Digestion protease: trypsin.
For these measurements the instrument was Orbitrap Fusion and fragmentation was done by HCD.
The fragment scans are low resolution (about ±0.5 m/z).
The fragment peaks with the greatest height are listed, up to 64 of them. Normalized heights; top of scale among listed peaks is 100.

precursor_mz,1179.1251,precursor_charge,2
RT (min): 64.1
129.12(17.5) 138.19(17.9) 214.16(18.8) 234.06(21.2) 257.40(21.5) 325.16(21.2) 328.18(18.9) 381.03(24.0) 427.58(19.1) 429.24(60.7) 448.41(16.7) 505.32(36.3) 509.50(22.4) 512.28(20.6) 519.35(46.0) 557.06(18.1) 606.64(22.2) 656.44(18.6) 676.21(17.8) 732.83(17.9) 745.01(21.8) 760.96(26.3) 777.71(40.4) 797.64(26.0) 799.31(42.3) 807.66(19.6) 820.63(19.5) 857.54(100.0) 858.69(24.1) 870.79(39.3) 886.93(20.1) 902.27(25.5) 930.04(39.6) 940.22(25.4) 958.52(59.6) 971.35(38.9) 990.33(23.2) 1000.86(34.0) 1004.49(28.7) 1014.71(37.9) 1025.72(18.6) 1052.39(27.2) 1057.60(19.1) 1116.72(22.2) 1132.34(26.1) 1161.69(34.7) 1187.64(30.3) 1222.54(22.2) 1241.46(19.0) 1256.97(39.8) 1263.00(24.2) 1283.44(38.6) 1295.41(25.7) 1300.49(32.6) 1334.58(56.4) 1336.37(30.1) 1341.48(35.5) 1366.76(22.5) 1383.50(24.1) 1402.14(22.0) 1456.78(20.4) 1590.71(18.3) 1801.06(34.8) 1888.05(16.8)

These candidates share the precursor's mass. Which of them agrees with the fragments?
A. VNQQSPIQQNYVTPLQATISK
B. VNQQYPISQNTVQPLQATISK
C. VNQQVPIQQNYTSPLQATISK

Best fit: A

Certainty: confident, 99%
Peak labels: 234.06 [y2] | 448.41 [y4] | 519.35 [y5] | 857.54 [y8] | 958.52 [y9] | 1057.60 [y10] | 1334.58 [y12] | 1590.71 [y14] | 1801.06 [y16] | 1888.05 [y17] | 214.16 [b2] | 557.06 [b5] | 1300.49 [b11] | 129.12 [y1-H2O] | 325.16 [b3-NH3] | 858.69 [y8 M+1]